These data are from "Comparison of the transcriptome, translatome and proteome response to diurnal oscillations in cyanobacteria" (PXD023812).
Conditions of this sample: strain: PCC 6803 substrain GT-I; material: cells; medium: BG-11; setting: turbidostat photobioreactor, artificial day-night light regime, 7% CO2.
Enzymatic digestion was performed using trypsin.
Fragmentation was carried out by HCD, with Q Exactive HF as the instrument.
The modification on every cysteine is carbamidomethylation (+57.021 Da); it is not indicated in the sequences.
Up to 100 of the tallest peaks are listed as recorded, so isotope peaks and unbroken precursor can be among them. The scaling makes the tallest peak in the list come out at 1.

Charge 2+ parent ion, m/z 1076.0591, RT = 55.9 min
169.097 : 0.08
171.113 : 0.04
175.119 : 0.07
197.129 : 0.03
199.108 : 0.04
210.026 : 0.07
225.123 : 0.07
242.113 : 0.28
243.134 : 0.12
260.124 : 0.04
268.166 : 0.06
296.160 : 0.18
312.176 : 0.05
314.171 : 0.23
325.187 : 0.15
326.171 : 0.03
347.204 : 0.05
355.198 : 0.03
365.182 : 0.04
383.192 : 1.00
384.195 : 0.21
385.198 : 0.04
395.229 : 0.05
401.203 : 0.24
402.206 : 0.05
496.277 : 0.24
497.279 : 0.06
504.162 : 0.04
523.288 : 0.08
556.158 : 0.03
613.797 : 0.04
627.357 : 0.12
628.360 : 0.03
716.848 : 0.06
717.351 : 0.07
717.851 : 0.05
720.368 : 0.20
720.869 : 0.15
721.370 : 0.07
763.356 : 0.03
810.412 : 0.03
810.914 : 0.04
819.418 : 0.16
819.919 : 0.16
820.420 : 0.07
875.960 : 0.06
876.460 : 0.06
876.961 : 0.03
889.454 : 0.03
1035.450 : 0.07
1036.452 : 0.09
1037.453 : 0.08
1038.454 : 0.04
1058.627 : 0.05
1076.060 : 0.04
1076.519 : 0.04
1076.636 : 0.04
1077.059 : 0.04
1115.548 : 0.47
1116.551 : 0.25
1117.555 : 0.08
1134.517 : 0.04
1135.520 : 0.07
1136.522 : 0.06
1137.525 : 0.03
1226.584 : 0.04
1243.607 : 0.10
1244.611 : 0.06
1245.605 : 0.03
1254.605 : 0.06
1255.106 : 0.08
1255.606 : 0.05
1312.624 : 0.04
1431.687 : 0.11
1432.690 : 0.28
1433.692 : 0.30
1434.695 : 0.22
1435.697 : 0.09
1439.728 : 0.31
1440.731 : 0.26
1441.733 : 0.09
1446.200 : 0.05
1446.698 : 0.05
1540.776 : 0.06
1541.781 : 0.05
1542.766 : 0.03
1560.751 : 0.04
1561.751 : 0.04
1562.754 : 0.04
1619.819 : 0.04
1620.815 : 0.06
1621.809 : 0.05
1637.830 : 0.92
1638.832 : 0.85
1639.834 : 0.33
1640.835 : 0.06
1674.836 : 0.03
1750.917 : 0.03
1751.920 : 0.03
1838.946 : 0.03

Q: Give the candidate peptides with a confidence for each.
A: [+42.0106]-VTASLPTPVQPEFDTTIHR
Estimated probability: 99%
Other contenders: none

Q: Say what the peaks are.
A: 383.192: b4-H2O, 1637.830: y14, 1638.832: y14 13C, 1115.548: y9, 1639.834: y14 13C2, 1439.728: y12, 242.113: internal TAS-H2O, 1440.731: y12 13C, 1116.551: y9 13C, 496.277: b5-H2O, 401.203: b4, 314.171: b3, 384.195: b4-H2O 13C, 720.368: y12++, 296.160: b3-H2O, 819.418: y14++, 819.919: y14++ 13C, 720.869: y12++ 13C, 325.187: internal PVQ, 627.357: y5, 243.134: b2, 1243.607: y10, 1441.733: y12 13C2, 523.288: internal PTPVQ, 1117.555: y9 13C2, 175.119: y1, 721.370: y12++ 13C2, 225.123: b2-H2O, 820.420: y14++ 13C2, 1244.611: y10 13C, 1640.835: y14 13C3, 1540.776: y13, 876.460: y15++ 13C, 497.279: b5-H2O 13C, 875.960: y15++, 1620.815: y14-NH3, 395.229: internal PTPV, 312.176: y2, 1541.781: y13 13C, 402.206: b4 13C, 1621.809: y14-NH3 13C, 1226.584: y10-NH3, 1076.060: prec++, 1619.819: y14-H2O, 199.108: internal PT, 613.797: y10-NH3++, 810.914: y14-H2O++ 13C, 260.124: internal TAS, 171.113: internal PT-CO, 385.198: b4-H2O 13C2, 1751.920: y15 13C, 628.360: y5 13C, 889.454: y7, 1750.917: y15, 197.129: internal PV, 876.961: y15++ 13C2, 1245.605: y10 13C2, 810.412: y14-H2O++

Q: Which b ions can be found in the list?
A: b2, b3 and b4.

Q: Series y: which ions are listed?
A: y1, y2, y5, y7, y9, y10, y12, y13, y14 and y15.